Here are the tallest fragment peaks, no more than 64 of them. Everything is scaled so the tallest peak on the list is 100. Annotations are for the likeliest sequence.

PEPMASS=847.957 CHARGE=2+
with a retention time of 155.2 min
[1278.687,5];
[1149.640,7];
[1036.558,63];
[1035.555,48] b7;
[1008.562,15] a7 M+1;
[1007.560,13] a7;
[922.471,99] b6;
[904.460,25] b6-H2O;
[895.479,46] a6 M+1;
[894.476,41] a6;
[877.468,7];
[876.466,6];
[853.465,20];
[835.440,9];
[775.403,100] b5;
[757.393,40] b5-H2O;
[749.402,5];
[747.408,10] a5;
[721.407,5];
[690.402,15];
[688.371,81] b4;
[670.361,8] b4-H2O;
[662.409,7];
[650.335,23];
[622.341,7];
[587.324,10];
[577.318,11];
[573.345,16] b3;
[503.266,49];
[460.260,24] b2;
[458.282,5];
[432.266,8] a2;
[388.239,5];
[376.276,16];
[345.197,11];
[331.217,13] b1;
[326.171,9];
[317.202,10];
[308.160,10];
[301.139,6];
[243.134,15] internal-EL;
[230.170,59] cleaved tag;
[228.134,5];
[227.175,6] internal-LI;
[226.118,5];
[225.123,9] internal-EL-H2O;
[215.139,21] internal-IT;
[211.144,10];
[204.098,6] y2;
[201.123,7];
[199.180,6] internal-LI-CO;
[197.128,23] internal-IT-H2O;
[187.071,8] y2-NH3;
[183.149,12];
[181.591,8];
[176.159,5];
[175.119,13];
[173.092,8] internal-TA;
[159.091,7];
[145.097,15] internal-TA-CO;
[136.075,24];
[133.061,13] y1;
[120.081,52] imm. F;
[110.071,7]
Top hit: (+229.16)-TELDSFLIEITAN (confident, 99%)
Chemical formula: C73[13C]4H124N15[15N]O26
Calculated mass: 1693.8977 Da
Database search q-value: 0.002
Specificity: one end was not made by the enzyme
Residues whose order the peaks leave open: I8-T11

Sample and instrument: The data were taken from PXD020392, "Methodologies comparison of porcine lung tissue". In terms of species, the sample is from Sus scrofa domesticus. Experimental condition: material: lung tissue; tmt mix: control and hydrogen sulfide inhalation lung samples; fraction: fraction 4. The digestion used trypsin. For these measurements the instrument was Orbitrap Fusion Lumos and fragmentation was done by HCD.